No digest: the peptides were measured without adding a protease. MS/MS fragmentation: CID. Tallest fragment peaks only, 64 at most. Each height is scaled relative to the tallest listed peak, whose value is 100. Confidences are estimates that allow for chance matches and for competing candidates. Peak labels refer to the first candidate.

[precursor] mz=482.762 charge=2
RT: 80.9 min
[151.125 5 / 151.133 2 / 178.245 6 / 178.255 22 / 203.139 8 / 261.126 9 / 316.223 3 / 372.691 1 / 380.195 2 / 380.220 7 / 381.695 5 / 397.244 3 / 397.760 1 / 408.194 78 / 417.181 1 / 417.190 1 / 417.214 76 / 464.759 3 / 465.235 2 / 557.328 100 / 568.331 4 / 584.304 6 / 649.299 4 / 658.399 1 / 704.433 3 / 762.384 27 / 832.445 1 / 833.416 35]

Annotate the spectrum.
ion	m/z
y2 +AL	203.139
y3 +I	316.223
y6 +PGS	557.328
b2 +M[Oxidation]L	261.126
b3 +F	408.194
b6 +PGS	649.299
b7 +I	762.384
b8 +A	833.416

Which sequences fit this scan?
M[Oxidation]LFPGSIAL
Match confidence: high
Lower-ranked matches: n/a

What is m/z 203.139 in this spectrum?
m/z 203.139 represents y2, namely the last 2 residues (AL), charge 1+.

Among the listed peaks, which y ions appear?
y2, y3 and y6.

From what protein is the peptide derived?
Microtubule-associated protein RP/EB family member 1 (MAPRE1, Q15691), residues 50 to 58.

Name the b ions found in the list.
b2, b3, b6, b7 and b8.